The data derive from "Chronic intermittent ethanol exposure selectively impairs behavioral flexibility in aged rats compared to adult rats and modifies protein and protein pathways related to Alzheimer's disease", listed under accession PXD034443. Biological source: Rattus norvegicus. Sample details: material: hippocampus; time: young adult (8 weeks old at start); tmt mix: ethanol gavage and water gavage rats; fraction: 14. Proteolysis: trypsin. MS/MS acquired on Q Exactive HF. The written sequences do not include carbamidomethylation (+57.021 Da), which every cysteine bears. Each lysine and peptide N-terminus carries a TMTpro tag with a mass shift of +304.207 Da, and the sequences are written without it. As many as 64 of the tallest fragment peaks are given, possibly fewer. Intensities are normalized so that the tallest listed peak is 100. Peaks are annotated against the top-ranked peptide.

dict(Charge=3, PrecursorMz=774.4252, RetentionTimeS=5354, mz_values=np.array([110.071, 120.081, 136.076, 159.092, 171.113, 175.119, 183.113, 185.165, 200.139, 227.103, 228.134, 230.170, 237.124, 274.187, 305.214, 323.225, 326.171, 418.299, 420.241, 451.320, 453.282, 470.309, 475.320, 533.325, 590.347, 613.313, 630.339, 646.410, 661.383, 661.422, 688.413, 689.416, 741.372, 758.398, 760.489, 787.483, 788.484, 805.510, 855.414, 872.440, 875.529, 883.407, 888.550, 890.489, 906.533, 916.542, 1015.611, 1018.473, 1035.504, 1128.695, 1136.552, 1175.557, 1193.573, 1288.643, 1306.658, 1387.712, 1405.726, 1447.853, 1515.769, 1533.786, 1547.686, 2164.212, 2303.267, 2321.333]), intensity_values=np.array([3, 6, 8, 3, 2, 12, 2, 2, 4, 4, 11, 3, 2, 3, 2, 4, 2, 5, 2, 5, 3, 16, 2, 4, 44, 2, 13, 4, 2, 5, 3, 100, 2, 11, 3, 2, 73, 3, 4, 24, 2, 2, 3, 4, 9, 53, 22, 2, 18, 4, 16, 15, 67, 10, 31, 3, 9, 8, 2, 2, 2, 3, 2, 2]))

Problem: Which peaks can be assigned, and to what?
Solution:
| m/z | ion |
|---|---|
| 136.076 | imm Y |
| 171.113 | internal-IG |
| 175.119 | y1 |
| 200.139 | internal-VQ-CO |
| 228.134 | internal-VQ |
| 274.187 | y2 |
| 305.214 | intact tag |
| 418.299 | b1 |
| 453.282 | y4-NH3 |
| 470.309 | y4 |
| 475.320 | b2 |
| 590.347 | b3 |
| 613.313 | y5-NH3 |
| 630.339 | y5 |
| 661.422 | a4 |
| 689.416 | b4 |
| 741.372 | y6-NH3 |
| 758.398 | y6 |
| 760.489 | a5 |
| 788.484 | b5 |
| 855.414 | y7-NH3 |
| 872.440 | y7 |
| 888.550 | a6 |
| 916.542 | b6 |
| 1015.611 | b7 |
| 1018.473 | y8-NH3 |
| 1035.504 | y8 |
| 1128.695 | b8 |
| 1136.552 | y9 |
| 1175.557 | y10-H2O |
| 1193.573 | y10 |
| 1288.643 | y11-H2O |
| 1306.658 | y11 |
| 1387.712 | y12-H2O |
| 1405.726 | y12 |
| 1515.769 | y13-H2O |
| 1533.786 | y13 |

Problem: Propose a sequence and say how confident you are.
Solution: LGDVVQVIGTYNQCPVVR (very strong)

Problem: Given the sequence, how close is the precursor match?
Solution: m/z (calc) = 774.4251; error = +0.2 ppm.

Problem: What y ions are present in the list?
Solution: y1, y2, y4, y5, y6, y7, y8, y9, y10, y11, y12 and y13.

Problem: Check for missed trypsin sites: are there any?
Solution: There are none.